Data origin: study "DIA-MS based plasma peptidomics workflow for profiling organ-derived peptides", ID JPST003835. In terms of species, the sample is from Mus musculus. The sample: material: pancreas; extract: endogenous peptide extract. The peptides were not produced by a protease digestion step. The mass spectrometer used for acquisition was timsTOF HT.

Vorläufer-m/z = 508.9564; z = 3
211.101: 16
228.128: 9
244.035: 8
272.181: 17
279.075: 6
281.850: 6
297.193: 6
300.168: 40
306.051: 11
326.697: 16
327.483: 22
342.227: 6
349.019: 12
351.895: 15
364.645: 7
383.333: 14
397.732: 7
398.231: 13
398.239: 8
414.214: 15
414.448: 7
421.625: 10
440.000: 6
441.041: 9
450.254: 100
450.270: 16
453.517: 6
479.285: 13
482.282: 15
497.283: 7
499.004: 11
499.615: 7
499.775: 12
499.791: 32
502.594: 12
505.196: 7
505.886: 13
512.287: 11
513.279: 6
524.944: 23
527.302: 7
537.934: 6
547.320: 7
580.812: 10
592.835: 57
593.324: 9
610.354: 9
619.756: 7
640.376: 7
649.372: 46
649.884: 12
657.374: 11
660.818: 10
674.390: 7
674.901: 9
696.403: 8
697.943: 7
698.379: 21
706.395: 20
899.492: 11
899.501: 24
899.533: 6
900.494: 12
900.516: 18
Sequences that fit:
1. LNIWVPQGRKQVS: very likely, 90%
Modifications: none; Elemental formula: C69H113N21O18; Precursor mass error: -6.5 ppm; Share of listed intensity explained: 37%; Cleavages seen: 6 of 12; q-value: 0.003; Protein: Bile salt-activated lipase (Cel, Q64285); Species: Mus musculus; Order not shown by the fragments: P6-Q7, G8-S13
Identified fragments:
211.101: 16 ?
228.128: 9 ?
244.035: 8 ?
272.181: 17 ?
279.075: 6 ?
281.850: 6 ?
297.193: 6 ?
300.168: 40 ?
306.051: 11 ?
326.697: 16 ?
327.483: 22 ?
342.227: 6 internal-GRK
349.019: 12 ?
351.895: 15 ?
364.645: 7 ?
383.333: 14 ?
397.732: 7 ?
398.231: 13 ?
398.239: 8 ?
414.214: 15 internal-NIW
414.448: 7 ?
421.625: 10 ?
440.000: 6 ?
441.041: 9 ?
450.254: 100 y8(2+)
450.270: 16 ?
453.517: 6 ?
479.285: 13 ?
482.282: 15 ?
497.283: 7 ?
499.004: 11 ?
499.615: 7 ?
499.775: 12 ?
499.791: 32 y9(2+)
502.594: 12 ?
505.196: 7 ?
505.886: 13 ?
512.287: 11 ?
513.279: 6 internal-NIWV
524.944: 23 ?
527.302: 7 b4
537.934: 6 ?
547.320: 7 ?
580.812: 10 ?
592.835: 57 y10(2+)
593.324: 9 ?
610.354: 9 ?
619.756: 7 ?
640.376: 7 y11-H2O(2+)
649.372: 46 y11(2+)
649.884: 12 ?
657.374: 11 y6-NH3
660.818: 10 ?
674.390: 7 y6
674.901: 9 ?
696.403: 8 ?
697.943: 7 ?
698.379: 21 ?
706.395: 20 y12(2+)
899.492: 11 ?
899.501: 24 y8
899.533: 6 ?
900.494: 12 ?
900.516: 18 ?